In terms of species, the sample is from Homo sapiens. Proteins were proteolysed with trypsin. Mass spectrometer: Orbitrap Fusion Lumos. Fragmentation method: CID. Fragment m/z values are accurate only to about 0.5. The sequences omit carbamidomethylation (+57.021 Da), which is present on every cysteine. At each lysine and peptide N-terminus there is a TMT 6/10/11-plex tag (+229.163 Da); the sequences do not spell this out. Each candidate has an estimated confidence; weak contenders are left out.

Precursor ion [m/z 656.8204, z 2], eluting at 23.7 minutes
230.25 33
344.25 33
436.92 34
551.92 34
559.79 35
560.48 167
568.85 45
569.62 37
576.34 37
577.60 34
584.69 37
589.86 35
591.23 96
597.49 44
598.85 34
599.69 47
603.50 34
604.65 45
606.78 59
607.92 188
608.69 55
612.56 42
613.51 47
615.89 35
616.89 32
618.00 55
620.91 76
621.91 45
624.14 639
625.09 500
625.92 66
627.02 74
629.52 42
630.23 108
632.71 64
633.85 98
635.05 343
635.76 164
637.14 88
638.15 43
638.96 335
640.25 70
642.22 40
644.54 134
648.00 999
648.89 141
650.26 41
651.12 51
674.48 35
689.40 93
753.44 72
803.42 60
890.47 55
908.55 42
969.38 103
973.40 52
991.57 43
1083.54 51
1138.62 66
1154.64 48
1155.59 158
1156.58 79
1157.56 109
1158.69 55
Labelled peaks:
344.25,b1
560.48,b3
624.14,y5
648.00,parent-H2O^2
689.40,b4
753.44,y6
803.42,b5
890.47,b6
969.38,y8
973.40,b7-H2O
991.57,b7
1138.62,b8
Shortlist:
  NSEENSTFR (almost certain, 99%)
Elemental formula: C51[13C]4H86N15[15N]O21 | Mass error: +0.3 ppm | Share of listed intensity explained: 36% | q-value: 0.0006 | Precursor neutral mass: 1311.626 Da